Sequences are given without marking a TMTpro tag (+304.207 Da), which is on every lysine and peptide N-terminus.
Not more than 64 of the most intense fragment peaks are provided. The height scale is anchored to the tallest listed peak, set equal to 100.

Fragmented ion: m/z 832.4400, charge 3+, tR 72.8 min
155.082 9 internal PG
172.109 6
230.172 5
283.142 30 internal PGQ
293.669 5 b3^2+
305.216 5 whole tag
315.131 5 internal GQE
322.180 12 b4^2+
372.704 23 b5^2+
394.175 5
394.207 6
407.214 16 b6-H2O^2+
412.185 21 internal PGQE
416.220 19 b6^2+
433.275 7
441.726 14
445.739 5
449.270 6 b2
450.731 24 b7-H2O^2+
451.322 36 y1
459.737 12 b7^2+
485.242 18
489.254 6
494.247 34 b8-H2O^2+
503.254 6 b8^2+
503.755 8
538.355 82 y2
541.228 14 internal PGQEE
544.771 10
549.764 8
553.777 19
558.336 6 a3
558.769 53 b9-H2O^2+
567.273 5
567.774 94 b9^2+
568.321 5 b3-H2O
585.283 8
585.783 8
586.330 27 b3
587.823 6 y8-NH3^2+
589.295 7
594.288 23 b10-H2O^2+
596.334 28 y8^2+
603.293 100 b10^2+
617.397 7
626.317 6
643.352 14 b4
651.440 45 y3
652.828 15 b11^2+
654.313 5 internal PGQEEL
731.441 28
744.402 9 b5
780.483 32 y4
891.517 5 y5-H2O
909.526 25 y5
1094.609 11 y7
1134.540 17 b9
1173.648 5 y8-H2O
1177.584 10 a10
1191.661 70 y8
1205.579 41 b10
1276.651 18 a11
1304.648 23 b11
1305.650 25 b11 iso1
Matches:
1. GSHGTSSSEAVPGQEELSK (0.99)
Mods: only the fixed ones; Monoisotopic mass: 2494.2797 Da; Mass error: +7.4 ppm; Matched intensity: 85%; Bond coverage: 16 of 18; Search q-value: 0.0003; Protein's organism: Mus musculus; Neutral mass: 2494.298 Da; Order taken from the database: G1-S2, G13-Q14

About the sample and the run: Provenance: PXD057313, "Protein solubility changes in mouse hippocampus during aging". Sample: Mus musculus. Sample conditions: run type: fraction series; material: hippocampus; fraction: 27. Digestion enzyme: trypsin. Run on Orbitrap Exploris 480, fragmented with HCD.